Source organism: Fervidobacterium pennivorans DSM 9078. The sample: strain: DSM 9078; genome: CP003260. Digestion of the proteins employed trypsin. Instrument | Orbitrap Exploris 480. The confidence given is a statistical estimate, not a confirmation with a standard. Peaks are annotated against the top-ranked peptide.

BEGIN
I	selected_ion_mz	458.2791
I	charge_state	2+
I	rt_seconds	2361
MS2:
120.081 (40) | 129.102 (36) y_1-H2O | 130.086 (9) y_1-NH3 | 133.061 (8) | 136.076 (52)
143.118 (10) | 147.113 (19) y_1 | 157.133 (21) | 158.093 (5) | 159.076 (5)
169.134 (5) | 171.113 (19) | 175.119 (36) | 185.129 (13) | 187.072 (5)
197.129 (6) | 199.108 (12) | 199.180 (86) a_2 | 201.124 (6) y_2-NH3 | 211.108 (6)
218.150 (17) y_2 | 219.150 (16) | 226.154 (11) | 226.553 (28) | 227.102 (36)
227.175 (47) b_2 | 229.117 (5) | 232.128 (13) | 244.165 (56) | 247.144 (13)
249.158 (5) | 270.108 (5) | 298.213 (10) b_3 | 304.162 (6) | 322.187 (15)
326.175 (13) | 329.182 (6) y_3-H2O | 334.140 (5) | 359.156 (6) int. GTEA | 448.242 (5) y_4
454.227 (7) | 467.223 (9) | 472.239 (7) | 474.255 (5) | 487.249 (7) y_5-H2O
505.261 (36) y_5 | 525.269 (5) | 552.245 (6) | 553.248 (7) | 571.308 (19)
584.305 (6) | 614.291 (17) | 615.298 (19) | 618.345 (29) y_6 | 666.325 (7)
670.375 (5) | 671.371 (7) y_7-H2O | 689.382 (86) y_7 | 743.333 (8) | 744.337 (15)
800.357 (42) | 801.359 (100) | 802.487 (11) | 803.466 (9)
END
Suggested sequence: ILAIGTEAK (confidence 99%)
Elemental formula: C41H74N10O13
Precursor error: -0.0 ppm
Backbone bonds with an ion: 6 of 8
From protein: Cell shape-determining protein MreB (mreB, H9UD07)
Species: Fervidobacterium pennivorans
Neutral mass: 914.544 Da
Order not fixed by the main ion series: T6-E7
Further peaks fit a co-eluting peptide: IGEFYER/2 at m/z 457.22, with 171.113 = b_2, 175.119 = y_1, 304.162 = y_2, 467.223 = y_3, 614.291 = y_4, 743.333 = y_5, 800.357 = y_6